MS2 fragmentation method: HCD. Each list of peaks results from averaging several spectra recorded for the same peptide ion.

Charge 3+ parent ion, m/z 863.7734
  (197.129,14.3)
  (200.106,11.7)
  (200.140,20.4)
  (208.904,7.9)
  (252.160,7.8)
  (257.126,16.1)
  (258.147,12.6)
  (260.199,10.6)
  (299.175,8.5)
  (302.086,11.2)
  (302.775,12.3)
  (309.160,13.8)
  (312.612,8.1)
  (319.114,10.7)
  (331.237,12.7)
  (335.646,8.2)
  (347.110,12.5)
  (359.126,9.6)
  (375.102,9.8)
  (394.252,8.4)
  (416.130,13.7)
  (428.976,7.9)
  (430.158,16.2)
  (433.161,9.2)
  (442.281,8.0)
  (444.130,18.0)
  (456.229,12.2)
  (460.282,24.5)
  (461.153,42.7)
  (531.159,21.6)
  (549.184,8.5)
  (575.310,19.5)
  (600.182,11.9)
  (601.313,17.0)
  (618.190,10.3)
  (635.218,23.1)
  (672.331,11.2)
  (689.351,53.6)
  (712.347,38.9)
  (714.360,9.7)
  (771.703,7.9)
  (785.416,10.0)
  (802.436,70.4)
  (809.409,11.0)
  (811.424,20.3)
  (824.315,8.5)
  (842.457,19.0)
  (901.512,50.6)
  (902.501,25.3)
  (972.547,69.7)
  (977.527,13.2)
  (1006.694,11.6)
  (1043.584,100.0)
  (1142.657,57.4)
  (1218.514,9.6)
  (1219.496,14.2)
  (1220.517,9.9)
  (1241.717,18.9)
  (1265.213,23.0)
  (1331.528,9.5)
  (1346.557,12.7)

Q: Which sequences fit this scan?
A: {"RNY(+28.99)SSPPNFGAQVVAAVLNDEALK": "99%"}

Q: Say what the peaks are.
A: 260.20 -> y2 +LK, 331.24 -> y3 +A, 460.28 -> y4 +E, 575.31 -> y5 +D, 689.35 -> y6 +N, 802.44 -> y7 +L, 901.51 -> y8 +V, 972.55 -> y9 +A, 1043.58 -> y10 +A, 1142.66 -> y11 +V, 1241.72 -> y12 +V, 809.41 -> b15^2, 442.28 -> y4-H2O, 672.33 -> y6-NH3, 785.42 -> y7-NH3, 200.11 -> AQ internal, 257.13 -> GAQ internal, 299.18 -> AQV internal, 309.16 -> PPN internal, 359.13 -> NDE internal, 430.16 -> NDEA internal, 456.23 -> PPNF internal, 902.50 -> y8+i